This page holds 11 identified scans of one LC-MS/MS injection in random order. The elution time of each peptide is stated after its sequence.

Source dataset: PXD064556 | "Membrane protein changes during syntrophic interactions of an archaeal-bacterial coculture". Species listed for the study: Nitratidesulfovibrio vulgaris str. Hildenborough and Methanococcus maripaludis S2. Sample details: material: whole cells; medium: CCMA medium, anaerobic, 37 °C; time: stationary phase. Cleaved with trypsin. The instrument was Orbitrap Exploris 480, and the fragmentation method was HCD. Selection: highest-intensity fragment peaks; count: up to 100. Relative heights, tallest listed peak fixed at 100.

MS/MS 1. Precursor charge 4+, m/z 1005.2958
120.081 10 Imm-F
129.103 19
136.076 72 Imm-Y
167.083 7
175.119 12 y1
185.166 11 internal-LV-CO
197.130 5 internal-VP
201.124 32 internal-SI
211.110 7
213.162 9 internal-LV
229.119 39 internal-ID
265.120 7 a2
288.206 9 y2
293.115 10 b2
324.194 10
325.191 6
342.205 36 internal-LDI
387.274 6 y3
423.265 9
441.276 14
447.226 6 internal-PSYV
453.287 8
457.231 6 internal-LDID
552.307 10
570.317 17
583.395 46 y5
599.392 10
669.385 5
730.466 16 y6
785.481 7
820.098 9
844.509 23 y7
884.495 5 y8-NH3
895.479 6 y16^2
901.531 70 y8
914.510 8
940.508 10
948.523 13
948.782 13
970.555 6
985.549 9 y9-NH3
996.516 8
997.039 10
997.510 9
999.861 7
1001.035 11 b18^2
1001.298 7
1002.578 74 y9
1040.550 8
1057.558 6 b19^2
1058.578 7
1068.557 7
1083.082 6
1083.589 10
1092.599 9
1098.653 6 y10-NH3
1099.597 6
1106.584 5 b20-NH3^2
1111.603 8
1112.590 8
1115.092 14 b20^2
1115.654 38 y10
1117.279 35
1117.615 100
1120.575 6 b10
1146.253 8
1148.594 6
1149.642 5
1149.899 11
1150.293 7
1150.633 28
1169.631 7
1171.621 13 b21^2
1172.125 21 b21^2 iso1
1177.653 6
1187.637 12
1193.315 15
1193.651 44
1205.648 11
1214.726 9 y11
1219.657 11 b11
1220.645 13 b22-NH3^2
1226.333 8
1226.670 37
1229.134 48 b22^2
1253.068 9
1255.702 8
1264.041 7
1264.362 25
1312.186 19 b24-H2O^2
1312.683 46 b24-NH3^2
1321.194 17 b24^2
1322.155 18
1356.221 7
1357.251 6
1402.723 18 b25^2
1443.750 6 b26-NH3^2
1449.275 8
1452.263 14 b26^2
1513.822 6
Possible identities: {"YESSIDGLVRVPAKDQLELDIDPSYVITGNFPVVIR": "99%"}
RT (min): 45.2

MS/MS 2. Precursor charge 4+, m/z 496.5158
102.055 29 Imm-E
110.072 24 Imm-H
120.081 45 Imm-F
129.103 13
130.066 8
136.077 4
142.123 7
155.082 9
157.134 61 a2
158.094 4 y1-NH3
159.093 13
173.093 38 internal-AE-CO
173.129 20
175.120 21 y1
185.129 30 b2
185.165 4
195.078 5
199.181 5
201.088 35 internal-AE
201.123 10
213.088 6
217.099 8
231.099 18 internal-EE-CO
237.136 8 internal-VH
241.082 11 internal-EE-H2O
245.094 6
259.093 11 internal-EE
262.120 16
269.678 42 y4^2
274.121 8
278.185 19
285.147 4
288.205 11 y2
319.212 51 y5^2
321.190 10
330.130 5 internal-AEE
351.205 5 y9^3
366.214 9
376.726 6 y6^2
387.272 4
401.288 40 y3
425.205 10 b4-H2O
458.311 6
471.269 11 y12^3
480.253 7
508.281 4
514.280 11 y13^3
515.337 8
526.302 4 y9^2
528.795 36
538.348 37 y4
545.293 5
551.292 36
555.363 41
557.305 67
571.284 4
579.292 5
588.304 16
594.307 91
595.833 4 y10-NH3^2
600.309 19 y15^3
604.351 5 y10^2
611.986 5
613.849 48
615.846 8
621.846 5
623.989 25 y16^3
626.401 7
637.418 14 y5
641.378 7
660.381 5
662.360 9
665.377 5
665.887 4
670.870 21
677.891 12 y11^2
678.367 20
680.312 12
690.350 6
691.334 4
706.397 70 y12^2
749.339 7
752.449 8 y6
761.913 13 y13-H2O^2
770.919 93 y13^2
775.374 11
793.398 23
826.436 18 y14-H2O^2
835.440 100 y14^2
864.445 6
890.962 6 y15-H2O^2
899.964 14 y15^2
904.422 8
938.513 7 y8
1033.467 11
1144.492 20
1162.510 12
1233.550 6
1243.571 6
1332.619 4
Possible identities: {"LAEEEGFRLGEDVHLLR": "99%"}
Probable second peptide in the scan: LGHDVGVWAPAVLR (3+, m/z 497.29): y3 387.27, y4 458.31, y5 555.36, b6 579.29, y6 626.40, b8 864.45
RT (min): 29.7

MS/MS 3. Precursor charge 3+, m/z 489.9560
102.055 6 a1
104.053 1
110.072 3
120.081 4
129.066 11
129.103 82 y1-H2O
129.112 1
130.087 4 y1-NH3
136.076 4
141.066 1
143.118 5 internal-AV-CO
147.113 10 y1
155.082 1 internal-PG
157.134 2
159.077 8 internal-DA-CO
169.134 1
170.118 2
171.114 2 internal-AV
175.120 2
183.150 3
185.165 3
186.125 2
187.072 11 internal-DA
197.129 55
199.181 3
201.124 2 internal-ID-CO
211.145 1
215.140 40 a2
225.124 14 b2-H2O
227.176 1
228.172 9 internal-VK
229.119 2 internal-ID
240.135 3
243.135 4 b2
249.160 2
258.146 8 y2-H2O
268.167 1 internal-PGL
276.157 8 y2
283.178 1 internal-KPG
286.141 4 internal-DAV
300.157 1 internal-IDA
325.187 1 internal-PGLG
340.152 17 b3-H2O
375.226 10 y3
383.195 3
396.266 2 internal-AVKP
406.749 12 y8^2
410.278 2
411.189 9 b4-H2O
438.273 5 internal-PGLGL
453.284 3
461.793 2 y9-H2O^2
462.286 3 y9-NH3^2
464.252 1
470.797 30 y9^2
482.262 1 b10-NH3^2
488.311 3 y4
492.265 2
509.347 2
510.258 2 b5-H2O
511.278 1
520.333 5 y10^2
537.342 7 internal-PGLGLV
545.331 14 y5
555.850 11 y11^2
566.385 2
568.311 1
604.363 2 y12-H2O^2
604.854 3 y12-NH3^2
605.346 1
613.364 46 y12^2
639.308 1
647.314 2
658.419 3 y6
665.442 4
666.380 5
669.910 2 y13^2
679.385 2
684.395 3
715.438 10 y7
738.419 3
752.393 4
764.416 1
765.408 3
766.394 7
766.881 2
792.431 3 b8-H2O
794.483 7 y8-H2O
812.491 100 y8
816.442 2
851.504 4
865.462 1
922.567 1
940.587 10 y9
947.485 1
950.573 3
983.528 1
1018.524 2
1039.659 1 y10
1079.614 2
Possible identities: {"EIDAVKPGLGLVEK": "99%"}
Probable second peptide in the scan: IAGGKPSSELAMHLEVYR (4+, m/z 490.26): y1 175.12, y5 679.39, y6 816.44, y7 947.49, y8 1018.52
RT (min): 24.7

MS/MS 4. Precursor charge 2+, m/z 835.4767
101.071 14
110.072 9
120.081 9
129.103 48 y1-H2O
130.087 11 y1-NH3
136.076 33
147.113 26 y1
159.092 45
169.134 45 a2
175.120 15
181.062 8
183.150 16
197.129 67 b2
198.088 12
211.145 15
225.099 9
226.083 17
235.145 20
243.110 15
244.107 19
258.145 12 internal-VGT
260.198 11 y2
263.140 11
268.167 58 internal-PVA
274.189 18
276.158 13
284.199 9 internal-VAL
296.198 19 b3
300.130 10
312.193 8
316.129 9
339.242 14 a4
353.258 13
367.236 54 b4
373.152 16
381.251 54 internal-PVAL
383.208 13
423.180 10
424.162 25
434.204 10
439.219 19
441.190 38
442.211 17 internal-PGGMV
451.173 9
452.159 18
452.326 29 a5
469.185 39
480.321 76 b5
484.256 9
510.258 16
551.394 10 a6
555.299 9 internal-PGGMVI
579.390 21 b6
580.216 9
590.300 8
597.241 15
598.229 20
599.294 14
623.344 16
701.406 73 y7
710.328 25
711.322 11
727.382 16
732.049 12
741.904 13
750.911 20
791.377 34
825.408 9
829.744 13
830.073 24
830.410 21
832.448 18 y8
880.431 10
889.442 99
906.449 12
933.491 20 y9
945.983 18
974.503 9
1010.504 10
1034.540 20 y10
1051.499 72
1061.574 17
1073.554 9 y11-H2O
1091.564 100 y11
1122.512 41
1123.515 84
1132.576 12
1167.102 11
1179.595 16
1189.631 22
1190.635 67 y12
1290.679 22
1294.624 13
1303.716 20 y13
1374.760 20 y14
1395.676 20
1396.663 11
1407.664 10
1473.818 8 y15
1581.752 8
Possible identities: {"VPVALVGTTMPGGMVIK": "99%"}
Probable second peptide in the scan: QNGWEIPVWTDKPESDIAYEK (3+, m/z 835.74): b2 243.11, y2 276.16, b3 300.13, y3 439.22, y4 510.26, y5 623.34, y7 825.41, y9 1051.50, y10 1179.60, y11 1294.62, y12 1395.68, y13 1581.75
RT (min): 34.5

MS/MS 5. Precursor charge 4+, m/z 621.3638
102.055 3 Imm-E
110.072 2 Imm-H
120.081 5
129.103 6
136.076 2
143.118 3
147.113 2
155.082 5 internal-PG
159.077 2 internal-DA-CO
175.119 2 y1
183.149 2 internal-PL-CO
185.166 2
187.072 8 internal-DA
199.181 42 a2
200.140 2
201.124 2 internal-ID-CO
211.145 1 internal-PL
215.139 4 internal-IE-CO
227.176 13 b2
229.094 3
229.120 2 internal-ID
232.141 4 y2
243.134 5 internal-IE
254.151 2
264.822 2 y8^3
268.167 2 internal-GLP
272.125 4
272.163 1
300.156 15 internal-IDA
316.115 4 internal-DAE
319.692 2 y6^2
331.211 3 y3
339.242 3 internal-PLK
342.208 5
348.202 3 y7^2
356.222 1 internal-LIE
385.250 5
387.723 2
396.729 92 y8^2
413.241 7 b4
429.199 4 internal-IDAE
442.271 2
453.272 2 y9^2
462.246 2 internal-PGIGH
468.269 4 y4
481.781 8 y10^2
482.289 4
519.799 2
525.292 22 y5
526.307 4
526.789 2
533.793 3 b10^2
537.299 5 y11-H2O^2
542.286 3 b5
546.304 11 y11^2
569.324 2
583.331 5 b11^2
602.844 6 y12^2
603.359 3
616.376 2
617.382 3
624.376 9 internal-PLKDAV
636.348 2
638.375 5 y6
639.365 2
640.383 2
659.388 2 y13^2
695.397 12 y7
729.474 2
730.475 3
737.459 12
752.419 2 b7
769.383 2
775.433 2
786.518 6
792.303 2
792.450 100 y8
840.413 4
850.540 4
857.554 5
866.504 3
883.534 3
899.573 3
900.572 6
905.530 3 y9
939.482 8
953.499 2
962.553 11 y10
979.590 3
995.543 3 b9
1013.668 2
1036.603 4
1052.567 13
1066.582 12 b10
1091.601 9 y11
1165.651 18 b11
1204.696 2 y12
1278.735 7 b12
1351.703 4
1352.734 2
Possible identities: {"LIDAEPLKDAVLIEGLPGIGHVGR": "99%"}
RT (min): 39.1

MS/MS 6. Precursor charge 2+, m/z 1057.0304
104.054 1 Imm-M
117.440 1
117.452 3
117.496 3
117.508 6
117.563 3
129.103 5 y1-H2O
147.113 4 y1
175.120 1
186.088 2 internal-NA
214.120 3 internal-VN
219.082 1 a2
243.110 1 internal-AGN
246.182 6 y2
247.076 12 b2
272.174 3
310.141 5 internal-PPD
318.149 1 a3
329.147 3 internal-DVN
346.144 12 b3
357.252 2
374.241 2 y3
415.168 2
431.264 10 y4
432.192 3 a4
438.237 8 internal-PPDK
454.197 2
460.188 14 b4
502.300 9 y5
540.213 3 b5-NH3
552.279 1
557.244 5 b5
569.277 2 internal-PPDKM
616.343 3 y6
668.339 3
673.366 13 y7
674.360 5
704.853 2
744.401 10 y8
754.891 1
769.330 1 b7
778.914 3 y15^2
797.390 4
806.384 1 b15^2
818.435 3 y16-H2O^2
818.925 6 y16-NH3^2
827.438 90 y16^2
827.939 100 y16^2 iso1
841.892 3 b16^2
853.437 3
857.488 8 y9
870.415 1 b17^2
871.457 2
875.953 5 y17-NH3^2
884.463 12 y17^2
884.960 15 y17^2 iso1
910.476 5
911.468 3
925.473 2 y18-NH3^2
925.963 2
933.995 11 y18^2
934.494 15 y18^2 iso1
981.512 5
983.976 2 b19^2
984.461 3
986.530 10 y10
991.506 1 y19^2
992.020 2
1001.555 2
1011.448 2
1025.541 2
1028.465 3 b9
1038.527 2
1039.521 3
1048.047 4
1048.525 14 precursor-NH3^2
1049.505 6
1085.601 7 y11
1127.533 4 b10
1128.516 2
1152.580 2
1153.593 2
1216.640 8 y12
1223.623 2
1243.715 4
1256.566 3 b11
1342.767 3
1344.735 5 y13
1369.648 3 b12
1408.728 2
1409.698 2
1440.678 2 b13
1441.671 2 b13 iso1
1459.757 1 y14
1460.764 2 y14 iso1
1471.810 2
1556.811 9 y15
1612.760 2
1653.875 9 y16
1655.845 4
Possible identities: {"MDVNPPDKMVELAGNAGQVK": "99%"}
RT (min): 26.8

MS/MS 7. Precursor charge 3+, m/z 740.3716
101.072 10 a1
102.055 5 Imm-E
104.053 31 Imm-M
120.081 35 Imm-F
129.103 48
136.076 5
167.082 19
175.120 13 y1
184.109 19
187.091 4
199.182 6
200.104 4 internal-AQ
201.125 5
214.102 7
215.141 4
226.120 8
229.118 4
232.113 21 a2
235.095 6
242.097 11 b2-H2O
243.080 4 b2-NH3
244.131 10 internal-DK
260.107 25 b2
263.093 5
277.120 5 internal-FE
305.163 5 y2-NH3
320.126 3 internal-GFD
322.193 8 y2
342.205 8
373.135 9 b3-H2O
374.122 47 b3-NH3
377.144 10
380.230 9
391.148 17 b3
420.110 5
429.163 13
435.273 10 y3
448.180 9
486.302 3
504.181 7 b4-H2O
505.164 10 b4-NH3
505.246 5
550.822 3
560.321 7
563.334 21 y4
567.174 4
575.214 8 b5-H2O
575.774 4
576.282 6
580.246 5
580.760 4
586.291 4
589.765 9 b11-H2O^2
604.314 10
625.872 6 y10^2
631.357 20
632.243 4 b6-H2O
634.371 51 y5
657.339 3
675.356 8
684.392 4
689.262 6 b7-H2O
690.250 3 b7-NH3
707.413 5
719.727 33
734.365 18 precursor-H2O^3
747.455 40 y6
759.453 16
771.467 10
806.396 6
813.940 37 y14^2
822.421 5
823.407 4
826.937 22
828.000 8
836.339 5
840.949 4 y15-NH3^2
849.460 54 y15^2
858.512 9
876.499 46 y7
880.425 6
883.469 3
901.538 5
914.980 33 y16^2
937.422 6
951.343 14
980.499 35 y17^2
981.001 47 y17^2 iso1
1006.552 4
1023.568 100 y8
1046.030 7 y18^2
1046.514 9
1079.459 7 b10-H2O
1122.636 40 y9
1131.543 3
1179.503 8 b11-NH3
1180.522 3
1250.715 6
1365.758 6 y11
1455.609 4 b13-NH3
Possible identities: {"QMMMAGGFDKVFEIAQIFR": "99%"}
RT (min): 51.3

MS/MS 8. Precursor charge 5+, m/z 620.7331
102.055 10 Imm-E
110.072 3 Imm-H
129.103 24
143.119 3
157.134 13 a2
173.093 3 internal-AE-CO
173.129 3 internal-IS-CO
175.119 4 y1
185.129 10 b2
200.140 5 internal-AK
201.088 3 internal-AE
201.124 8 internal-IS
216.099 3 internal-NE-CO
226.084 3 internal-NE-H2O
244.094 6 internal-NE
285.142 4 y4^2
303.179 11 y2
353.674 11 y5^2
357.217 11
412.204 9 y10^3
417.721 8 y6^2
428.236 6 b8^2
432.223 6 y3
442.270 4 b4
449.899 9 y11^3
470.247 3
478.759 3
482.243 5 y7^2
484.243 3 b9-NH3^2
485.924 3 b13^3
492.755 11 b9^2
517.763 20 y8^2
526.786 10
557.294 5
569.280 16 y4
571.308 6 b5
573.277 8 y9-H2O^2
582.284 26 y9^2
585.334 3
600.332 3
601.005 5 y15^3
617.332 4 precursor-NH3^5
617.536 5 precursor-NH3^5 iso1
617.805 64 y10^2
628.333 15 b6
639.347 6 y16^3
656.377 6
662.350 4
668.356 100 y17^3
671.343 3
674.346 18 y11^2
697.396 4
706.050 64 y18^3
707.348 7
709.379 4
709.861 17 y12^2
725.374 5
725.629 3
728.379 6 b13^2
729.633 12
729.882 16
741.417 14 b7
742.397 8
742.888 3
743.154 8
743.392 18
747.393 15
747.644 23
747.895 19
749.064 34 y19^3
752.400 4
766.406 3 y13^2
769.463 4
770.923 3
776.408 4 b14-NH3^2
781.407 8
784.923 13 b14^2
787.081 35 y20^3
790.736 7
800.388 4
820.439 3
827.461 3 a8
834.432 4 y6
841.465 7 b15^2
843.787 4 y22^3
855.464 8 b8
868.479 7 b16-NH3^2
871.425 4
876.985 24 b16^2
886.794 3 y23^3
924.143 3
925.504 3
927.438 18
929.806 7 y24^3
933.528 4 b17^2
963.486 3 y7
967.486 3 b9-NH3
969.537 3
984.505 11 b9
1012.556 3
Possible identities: {"IAKEEGLNEISDRLLAIAEAEKHHEQR": "99%"}
RT (min): 31.7

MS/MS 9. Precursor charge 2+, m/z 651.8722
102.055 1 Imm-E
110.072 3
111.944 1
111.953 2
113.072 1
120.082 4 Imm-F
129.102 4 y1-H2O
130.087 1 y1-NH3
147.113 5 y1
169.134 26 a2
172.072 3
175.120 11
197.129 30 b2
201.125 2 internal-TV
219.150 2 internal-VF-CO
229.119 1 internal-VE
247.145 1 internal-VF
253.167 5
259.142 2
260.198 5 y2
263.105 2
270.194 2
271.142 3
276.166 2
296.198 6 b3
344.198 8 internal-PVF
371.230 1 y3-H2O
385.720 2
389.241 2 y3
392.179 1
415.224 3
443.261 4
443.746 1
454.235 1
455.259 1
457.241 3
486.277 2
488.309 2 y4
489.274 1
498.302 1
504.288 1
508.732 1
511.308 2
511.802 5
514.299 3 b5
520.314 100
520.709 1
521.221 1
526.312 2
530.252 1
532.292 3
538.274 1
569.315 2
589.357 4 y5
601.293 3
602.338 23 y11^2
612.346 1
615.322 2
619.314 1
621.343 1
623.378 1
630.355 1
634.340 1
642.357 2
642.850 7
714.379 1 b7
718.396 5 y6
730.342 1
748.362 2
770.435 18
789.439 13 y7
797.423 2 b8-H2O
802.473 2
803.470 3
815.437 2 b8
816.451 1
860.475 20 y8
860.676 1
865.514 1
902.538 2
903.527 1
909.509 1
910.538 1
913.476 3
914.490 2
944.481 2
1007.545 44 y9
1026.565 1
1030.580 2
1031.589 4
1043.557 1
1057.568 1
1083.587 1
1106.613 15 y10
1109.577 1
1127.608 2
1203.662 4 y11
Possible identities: {"VPVFAAETVEIK": "99%"}
RT (min): 29.7

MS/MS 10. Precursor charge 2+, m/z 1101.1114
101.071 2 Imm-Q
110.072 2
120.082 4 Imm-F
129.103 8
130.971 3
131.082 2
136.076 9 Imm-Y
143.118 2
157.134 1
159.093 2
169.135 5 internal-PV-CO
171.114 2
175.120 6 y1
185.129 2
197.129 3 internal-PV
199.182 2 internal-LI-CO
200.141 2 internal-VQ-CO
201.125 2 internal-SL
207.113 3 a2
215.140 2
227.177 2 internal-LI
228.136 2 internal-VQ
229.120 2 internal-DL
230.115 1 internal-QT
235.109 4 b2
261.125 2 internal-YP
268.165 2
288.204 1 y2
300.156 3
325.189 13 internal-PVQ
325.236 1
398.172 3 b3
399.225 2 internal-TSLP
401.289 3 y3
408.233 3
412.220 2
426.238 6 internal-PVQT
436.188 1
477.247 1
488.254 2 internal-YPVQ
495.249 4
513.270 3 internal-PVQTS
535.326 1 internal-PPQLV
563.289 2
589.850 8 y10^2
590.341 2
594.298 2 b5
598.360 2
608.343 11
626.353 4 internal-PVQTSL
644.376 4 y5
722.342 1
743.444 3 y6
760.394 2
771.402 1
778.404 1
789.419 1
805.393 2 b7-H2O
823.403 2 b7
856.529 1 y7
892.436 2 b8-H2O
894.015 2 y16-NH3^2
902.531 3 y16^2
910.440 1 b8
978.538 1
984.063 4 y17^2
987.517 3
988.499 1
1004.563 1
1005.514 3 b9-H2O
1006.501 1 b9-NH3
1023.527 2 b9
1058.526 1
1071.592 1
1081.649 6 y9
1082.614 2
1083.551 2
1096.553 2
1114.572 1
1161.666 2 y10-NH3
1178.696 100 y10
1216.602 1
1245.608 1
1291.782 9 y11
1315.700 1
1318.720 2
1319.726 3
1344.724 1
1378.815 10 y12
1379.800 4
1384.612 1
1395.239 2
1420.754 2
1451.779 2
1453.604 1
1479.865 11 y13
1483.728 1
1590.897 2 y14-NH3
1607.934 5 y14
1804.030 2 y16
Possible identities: {"SFYPVQTSLPPQLVQDLIR": "99%"}
RT (min): 46.8

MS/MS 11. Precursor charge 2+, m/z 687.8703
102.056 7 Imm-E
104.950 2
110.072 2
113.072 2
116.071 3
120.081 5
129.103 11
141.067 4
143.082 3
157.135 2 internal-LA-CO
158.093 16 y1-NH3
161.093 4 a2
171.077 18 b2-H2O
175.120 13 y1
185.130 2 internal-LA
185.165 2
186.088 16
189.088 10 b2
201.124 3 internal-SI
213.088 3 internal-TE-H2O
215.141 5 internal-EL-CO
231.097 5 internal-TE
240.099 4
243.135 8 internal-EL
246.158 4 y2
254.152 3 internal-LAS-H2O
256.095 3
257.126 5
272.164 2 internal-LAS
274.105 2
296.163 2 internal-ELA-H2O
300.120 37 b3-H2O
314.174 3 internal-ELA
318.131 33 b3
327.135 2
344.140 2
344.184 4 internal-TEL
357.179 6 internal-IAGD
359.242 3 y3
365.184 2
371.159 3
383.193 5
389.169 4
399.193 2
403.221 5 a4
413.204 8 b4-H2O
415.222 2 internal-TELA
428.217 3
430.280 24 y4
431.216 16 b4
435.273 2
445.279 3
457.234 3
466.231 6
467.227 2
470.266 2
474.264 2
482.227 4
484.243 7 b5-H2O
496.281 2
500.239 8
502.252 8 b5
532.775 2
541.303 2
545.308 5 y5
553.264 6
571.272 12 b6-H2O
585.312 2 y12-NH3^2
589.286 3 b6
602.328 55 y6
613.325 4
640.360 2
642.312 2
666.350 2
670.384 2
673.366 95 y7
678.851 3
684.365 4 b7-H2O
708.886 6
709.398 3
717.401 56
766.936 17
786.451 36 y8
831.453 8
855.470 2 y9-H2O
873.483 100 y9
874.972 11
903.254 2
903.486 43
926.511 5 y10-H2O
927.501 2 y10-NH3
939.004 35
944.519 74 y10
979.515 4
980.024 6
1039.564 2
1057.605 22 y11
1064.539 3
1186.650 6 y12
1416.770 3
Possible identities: {"STELASIAGDALAR": "99%"}
RT (min): 30.5